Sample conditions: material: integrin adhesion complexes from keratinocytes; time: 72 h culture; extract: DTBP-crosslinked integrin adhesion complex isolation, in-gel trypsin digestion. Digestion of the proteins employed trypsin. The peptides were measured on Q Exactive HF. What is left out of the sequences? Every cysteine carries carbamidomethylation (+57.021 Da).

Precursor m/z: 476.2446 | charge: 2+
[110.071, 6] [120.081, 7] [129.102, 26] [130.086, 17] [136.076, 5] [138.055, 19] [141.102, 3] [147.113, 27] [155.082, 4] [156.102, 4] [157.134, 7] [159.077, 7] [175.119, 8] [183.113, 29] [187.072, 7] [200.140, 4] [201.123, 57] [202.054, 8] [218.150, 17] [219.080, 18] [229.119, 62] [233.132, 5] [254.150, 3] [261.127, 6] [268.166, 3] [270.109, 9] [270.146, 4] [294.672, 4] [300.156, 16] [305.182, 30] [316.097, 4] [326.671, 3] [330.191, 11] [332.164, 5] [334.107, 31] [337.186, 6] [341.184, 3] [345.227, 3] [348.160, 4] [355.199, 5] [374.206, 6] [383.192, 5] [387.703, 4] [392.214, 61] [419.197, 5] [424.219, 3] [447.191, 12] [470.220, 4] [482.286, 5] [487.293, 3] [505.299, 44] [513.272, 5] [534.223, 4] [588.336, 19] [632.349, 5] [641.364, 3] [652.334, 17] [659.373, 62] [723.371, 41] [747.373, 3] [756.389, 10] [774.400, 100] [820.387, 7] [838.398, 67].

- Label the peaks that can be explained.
  774.400: y8-CH4SO | 838.398: y8 | 659.373: y7-CH4SO | 229.119: b2 | 392.214: y4 | 201.123: a2 | 505.299: y5 | 723.371: y7 | 334.107: DAM[Oxidation] internal | 305.182: y3 | 147.113: y1 | 129.102: y1-H2O | 588.336: y6-CH4SO | 219.080: AM[Oxidation] internal | 218.150: y2 | 652.334: y6 | 130.086: y1-NH3 | 300.156: b3 | 447.191: b4 | 159.077: SA internal | 820.387: y8-H2O | 187.072: DA internal | 374.206: y4-H2O | 261.127: M[Oxidation]I internal | 233.132: M[Oxidation]I-CO internal | 332.164: AM[Oxidation]I internal | 383.192: b4-CH4SO | 419.197: a4 | 294.672: y6-CH4SO²⁺ | 200.140: y2-H2O | 348.160: M[Oxidation]IS internal | 326.671: y6²⁺ | 487.293: y5-H2O

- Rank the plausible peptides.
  {"IDAM[Oxidation]ISSAK": "very high"}

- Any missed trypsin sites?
  No missed cleavages.

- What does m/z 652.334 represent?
  Identity of m/z 652.334: y6 - the last 6 residues (MISSAK), charge 1+.

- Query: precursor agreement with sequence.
  That is an error of +0.4 ppm, since the calculated m/z is 476.2444.

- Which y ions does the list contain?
  y1, y2, y3, y4, y5, y6, y7 and y8.